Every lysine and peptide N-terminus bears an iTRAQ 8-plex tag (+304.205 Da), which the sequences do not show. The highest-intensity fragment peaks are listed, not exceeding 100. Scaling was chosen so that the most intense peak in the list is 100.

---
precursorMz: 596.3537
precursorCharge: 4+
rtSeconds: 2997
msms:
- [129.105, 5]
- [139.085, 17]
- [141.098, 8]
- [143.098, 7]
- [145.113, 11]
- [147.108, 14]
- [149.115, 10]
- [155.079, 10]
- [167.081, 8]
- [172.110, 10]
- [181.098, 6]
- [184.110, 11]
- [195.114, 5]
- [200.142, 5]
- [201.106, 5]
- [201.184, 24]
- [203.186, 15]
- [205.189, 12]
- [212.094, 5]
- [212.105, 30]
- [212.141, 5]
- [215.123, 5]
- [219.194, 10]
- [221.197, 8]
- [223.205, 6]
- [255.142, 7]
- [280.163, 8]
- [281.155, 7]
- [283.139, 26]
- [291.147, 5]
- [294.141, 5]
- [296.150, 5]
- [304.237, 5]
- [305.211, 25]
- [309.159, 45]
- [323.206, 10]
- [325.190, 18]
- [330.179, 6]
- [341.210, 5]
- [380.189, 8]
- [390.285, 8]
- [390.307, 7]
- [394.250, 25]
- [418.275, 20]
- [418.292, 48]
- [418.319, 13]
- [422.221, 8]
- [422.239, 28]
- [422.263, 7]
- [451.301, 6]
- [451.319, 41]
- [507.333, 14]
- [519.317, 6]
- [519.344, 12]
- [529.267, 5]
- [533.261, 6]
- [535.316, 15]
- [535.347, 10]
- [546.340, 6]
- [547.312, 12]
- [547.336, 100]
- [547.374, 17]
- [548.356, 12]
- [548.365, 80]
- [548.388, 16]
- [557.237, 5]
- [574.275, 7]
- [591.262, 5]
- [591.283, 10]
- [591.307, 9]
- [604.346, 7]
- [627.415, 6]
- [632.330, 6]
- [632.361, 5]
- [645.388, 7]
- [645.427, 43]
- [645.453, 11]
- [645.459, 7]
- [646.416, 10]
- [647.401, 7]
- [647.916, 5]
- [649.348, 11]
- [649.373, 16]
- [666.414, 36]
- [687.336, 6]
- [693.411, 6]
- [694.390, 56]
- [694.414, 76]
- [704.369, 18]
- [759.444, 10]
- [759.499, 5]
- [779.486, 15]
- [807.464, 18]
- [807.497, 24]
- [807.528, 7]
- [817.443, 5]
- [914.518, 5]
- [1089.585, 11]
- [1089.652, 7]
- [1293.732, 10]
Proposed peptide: LEFIPGQPPNLLNPPK (99%)
Modified residues: only the fixed ones | Calculated monoisotopic mass: 2381.3932 Da | Mass error: -3.2 ppm | Bond coverage: 9 of 15 | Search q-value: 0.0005 | Taxon: Thermococcus eurythermalis | Order taken from the database: P5-Q7, P8-L12
Peak labels:
- 283.139: internal PGQ
- 305.211: cleaved tag
- 309.159: internal PPN
- 323.206: y3++
- 325.190: internal PNL
- 380.189: internal PGQP
- 390.307: a1
- 418.292: b1
- 422.239: internal PPNL
- 451.319: y1
- 519.344: a2
- 535.316: internal PPNLL
- 547.336: b2
- 548.365: y2
- 591.283: internal PGQPPN
- 627.415: y3-H2O
- 645.427: y3
- 647.401: y9++
- 649.373: internal PPNLLN
- 666.414: a3
- 694.414: b3
- 759.444: y4
- 779.486: a4
- 807.497: b4
- 1089.652: b7
- 1293.732: y9

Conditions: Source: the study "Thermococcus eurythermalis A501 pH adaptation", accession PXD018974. The origin of the sample is Thermococcus eurythermalis. Sample details: strain: A501; material: cells; medium: Thermococcales rich medium; time: mid-exponential phase; mixed conditions: pH 4, pH 7 (control), pH 9; genome: CP008887-CP008888. Digested with trypsin. The instrument was TripleTOF 5600.